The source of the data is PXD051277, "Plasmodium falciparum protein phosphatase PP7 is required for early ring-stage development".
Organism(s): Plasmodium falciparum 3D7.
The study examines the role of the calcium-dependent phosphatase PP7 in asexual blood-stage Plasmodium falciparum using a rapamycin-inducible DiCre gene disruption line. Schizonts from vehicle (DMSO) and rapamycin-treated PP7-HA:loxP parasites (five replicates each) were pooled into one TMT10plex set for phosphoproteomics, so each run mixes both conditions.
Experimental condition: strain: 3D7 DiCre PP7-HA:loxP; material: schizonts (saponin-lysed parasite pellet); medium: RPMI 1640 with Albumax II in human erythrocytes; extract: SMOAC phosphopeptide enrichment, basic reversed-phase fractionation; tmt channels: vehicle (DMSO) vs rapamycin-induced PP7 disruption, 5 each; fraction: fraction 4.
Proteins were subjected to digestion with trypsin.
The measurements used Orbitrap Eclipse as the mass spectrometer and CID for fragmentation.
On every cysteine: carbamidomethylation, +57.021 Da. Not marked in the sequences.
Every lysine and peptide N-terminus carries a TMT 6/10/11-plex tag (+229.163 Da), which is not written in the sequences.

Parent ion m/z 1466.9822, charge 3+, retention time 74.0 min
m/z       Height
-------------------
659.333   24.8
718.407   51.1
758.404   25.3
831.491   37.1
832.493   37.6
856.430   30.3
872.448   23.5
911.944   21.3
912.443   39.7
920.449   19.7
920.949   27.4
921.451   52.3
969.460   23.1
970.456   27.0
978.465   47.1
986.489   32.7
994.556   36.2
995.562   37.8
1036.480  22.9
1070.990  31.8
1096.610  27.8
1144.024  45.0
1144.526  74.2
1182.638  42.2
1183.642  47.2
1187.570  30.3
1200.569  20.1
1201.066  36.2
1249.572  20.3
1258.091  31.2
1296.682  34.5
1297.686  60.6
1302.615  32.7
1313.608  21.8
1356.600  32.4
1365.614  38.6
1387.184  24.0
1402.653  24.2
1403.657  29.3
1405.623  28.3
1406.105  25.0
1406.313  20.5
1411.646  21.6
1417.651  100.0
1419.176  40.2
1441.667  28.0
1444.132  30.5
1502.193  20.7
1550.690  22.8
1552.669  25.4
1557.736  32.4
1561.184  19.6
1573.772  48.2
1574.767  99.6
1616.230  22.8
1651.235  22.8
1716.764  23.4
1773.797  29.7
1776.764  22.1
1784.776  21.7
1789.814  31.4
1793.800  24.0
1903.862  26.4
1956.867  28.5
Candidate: NSNNVNNSNNTGNS[Phospho]QNLFSDDEHNYNSTYINNNK [low] / NSNNVNNSNNTGNSQNLFS[Phospho]DDEHNYNSTYINNNK [very low]
Source protein: Protein phosphatase PPM11, putative (PF3D7_1208900, Q8I5V9)
Location: 567-600
Organism: Plasmodium falciparum
Observed mass: 4397.925 Da
Fragment ions (top candidate): 718.41 = y4, 831.49 = y5, 994.56 = y6, 1182.64 = y8, 1296.68 = y9, 920.45 = y13^2, 659.33 = b4, 758.40 = b5, 872.45 = b6, 986.49 = b7, 1187.57 = b9, 1402.65 = b11, 911.94 = y13-NH3^2, 1144.02 = y17-NH3^2, 969.46 = b7-NH3, 1441.67 = b12-H2O, 832.49 = y5 13C, 912.44 = y13-NH3^2 13C, 920.95 = y13^2 13C, 921.45 = y13^2 13C2, 970.46 = b7-NH3 13C, 995.56 = y6 13C, 1144.53 = y17-NH3^2 13C, 1183.64 = y8 13C, 1403.66 = b11 13C